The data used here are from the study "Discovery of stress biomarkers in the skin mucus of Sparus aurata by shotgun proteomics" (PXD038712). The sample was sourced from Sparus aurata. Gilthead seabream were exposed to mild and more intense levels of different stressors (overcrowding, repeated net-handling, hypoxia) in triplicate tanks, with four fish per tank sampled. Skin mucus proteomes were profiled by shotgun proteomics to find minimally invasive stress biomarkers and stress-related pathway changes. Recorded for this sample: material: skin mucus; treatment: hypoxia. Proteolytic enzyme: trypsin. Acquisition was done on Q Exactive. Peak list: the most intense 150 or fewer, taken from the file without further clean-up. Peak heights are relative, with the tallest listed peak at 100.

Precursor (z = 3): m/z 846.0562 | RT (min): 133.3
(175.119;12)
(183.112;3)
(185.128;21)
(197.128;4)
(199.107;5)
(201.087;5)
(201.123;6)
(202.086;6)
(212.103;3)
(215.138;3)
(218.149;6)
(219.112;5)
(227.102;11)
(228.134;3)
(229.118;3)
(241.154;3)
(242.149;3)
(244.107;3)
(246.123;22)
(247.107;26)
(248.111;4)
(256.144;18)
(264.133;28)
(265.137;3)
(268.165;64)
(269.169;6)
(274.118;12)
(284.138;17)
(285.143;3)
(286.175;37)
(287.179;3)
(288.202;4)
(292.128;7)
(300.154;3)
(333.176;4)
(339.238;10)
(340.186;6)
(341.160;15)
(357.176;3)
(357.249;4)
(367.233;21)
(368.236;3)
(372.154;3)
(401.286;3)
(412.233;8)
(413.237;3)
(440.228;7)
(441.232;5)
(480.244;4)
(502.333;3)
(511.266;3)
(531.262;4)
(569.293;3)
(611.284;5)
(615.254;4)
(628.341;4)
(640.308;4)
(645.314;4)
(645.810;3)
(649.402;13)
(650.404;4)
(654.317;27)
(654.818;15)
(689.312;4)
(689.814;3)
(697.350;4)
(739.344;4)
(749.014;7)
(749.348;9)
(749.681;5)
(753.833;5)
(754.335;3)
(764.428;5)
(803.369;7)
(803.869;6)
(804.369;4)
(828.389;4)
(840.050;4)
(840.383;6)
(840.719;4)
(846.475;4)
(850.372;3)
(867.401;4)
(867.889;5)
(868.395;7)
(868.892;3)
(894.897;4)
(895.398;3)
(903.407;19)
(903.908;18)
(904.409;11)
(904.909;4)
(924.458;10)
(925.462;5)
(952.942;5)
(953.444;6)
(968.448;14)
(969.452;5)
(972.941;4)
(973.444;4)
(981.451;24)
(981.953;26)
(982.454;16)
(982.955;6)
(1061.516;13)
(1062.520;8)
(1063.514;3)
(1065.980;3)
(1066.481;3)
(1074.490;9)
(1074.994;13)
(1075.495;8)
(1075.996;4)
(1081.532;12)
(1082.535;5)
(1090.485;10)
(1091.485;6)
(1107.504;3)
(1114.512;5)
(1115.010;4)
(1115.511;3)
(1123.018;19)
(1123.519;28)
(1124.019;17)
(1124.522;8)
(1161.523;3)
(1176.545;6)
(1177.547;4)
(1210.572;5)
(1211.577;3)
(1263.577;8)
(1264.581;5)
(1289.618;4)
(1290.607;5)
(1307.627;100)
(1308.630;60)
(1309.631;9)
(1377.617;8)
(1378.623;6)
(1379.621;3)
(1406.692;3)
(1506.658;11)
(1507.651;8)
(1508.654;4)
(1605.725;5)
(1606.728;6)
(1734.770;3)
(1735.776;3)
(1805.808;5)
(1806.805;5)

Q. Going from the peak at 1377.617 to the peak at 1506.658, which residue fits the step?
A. The gap equals 129.041 and corresponds to glutamate (E), which has a residue mass of 129.043.

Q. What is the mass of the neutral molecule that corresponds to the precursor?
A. 2535.147 Da, obtained as 3 × (m/z − 1.00728).

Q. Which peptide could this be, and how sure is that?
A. QYPWGVAEVENSDHC[Carbamidomethyl]DFTILR, 0.99

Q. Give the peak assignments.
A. 175.119 -> y1; 228.134 -> int(GVA); 264.133 -> a2; 265.137 -> a2 iso1; 274.118 -> b2-H2O; 288.202 -> y2; 292.128 -> b2; 300.154 -> int(VAE); 341.160 -> int(PWG); 357.176 -> int(GVAE); 372.154 -> b3-NH3; 401.286 -> y3; 440.228 -> int(PWGV); 502.333 -> y4; 511.266 -> int(PWGVA); 531.262 -> y8 2+; 615.254 -> b5-NH3; 640.308 -> int(PWGVAE); 649.402 -> y5; 650.404 -> y5 iso1; 689.312 -> y11 2+; 689.814 -> y11 2+ iso1; 749.014 -> y19 3+; 749.348 -> y19 3+ iso1; 749.681 -> y19 3+ iso2; 753.833 -> y12 2+; 754.335 -> y12 2+ iso1; 764.428 -> y6; 803.369 -> y13 2+; 803.869 -> y13 2+ iso1; 804.369 -> y13 2+ iso2; 840.050 -> prec-H2O 3+; 840.383 -> prec-H2O 3+ iso1; 840.719 -> prec-H2O 3+ iso2; 867.889 -> y14 2+; 868.395 -> y14 2+ iso1; 868.892 -> y14 2+ iso2; 894.897 -> y15-NH3 2+; 895.398 -> y15-NH3 2+ iso1; 903.407 -> y15 2+; 903.908 -> y15 2+ iso1; 904.409 -> y15 2+ iso2; 904.909 -> y15 2+ iso3; 924.458 -> y7; 925.462 -> y7 iso1; 952.942 -> y16 2+; 953.444 -> y16 2+ iso1; 972.941 -> y17-NH3 2+; 973.444 -> y17-NH3 2+ iso1; 981.451 -> y17 2+; 981.953 -> y17 2+ iso1; 982.454 -> y17 2+ iso2; 982.955 -> y17 2+ iso3; 1061.516 -> y8; 1062.520 -> y8 iso1; 1063.514 -> y8 iso2; 1065.980 -> y18-NH3 2+; 1066.481 -> y18-NH3 2+ iso1; 1074.490 -> y18 2+; 1074.994 -> y18 2+ iso1; 1075.495 -> y18 2+ iso2; 1075.996 -> y18 2+ iso3; 1114.512 -> y19-NH3 2+; 1115.010 -> y19-NH3 2+ iso1; 1115.511 -> y19-NH3 2+ iso2; 1123.018 -> y19 2+; 1123.519 -> y19 2+ iso1; 1124.019 -> y19 2+ iso2; 1124.522 -> y19 2+ iso3; 1176.545 -> y9; 1177.547 -> y9 iso1; 1263.577 -> y10; 1264.581 -> y10 iso1; 1377.617 -> y11; 1378.623 -> y11 iso1; 1379.621 -> y11 iso2; 1506.658 -> y12; 1507.651 -> y12 iso1; 1508.654 -> y12 iso2; 1605.725 -> y13; 1606.728 -> y13 iso1; 1734.770 -> y14; 1735.776 -> y14 iso1; 1805.808 -> y15; 1806.805 -> y15 iso1